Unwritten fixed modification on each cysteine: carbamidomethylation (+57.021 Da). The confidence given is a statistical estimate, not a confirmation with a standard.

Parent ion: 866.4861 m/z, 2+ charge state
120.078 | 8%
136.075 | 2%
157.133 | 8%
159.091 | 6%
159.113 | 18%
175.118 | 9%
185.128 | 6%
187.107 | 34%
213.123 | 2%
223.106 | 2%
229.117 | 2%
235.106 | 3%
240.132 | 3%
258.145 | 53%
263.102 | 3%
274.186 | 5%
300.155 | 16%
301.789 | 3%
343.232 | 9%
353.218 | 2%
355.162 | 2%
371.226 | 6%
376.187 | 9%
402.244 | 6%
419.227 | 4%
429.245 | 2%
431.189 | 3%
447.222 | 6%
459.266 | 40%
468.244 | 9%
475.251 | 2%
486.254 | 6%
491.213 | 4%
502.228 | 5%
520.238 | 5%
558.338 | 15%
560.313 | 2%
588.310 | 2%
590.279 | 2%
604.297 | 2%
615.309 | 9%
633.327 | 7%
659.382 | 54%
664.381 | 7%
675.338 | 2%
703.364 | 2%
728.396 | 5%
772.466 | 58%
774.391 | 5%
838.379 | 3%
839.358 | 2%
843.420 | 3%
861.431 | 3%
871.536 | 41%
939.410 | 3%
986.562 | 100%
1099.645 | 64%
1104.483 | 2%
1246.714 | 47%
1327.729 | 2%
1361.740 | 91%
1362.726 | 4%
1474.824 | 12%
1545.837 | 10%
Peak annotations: 175.118: y1, 274.186: y2, 402.244: y3, 459.266: y4, 558.338: y5, 659.382: y6, 772.466: y7, 871.536: y8, 986.562: y9, 1099.645: y10, 1246.714: y11, 1361.740: y12, 1474.824: y13, 187.107: b2, 258.145: b3, 371.226: b4, 486.254: b5, 633.327: b6, 861.431: b8, 240.132: b3-18, 353.218: b4-18, 468.244: b5-18, 615.309: b6-18, 728.396: b7-18, 843.420: b8-18, 159.113: a2, 343.232: a4, 157.133: int AI-28, 185.128: int AI, 229.117: int ID, 235.106: int DF-28, 263.102: int DF, 300.155: int AID, 376.187: int IDF, 447.222: int AIDF, 475.251: int FLDV, 491.213: int DFLD, 120.078: imm F
Match: SVAIDFLDVITVGQVR
Assignment confidence: 99%
Mods: none; Molecular formula: C78H130N20O24; Monoisotopic mass: 1730.9567 Da; Bond coverage: 14 of 15; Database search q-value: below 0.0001; Species: Sordaria macrospora; Precursor neutral mass: 1730.958 Da

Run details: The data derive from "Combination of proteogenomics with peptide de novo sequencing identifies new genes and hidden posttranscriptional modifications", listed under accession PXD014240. Species sampled: Sordaria macrospora. Conditions of this sample: strain: R19027 (wild type); genotype: wild type; genome: PRJNA391581; material: mycelium; time: 7 days; medium: BMM liquid medium; method: trypsin digestion, pH 8. Protein digestion was performed with trypsin.